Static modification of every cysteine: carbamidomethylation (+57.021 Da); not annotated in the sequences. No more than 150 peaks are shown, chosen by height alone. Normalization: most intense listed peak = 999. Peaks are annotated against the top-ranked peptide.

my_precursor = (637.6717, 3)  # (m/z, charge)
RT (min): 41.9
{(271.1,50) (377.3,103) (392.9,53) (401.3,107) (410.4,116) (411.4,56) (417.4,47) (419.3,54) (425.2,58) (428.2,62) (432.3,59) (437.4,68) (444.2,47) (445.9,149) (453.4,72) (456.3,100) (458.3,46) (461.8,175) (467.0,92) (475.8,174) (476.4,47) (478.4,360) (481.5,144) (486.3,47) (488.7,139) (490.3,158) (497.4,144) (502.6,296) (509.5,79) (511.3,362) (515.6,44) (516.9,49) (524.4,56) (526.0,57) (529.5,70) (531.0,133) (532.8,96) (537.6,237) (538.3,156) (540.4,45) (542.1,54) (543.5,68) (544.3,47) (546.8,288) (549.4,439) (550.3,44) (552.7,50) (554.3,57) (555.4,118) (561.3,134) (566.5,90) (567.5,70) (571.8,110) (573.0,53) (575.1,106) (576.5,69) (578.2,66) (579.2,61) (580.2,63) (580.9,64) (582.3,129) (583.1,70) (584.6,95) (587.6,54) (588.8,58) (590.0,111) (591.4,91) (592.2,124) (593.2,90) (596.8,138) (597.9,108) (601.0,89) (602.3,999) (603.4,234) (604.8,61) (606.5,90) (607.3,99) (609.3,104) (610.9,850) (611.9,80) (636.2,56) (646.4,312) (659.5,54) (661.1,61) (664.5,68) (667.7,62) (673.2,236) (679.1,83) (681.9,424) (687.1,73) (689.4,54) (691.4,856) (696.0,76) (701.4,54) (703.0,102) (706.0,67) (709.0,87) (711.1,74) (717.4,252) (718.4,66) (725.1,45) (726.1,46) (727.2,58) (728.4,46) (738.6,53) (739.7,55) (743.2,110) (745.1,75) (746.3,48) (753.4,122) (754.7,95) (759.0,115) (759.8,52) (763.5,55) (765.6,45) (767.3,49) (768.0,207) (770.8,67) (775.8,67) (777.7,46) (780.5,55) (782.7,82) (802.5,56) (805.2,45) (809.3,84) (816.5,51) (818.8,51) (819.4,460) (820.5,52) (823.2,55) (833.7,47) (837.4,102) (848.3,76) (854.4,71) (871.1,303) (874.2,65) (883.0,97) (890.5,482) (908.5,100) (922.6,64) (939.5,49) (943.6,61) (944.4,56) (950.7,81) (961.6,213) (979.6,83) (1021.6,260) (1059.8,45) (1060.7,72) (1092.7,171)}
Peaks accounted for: 691.4 y7, 610.9 b12^2+, 890.5 y9, 819.4 y8, 549.4 y5, 681.9 b14^2+, 511.3 b10^2+, 478.4 y4, 646.4 b13^2+, 871.1 y17^2+, 546.8 b11^2+, 1021.6 b10, 717.4 b15^2+, 961.6 y10, 768.0 b16^2+, 475.8 b9^2+, 1092.7 b11, 445.9 y9^2+, 481.5 y10^2+, 410.4 y8^2+ or b8-H2O^2+, 377.3 y3, 837.4 b8, 883.0 b18^2+, 458.3 b5, 550.3 y5 isotope
Candidate: GISLSHQNLAAQAAATTEK
Estimated confidence: 0.99
Chemical formula: C80H135N25O29
Calculated monoisotopic mass: 1909.9858 Da
Explained intensity: 40%
Bonds covered: 12 of 18
Precursor neutral mass: 1909.993 Da
Residues whose order the peaks leave open: G1-I2, S3-S5, H6-N8, T17-E18

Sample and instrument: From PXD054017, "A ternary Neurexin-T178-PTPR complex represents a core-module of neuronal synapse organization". Organisms in this study: Mus musculus and Rattus norvegicus. Conditions of this sample: material: brain membrane fraction; treatment: affinity purification with anti-CAC1E; method: Orbitrap Elite, CID top10. Proteolysis: trypsin. These are CID spectra. Fragment m/z values are accurate only to about 0.5.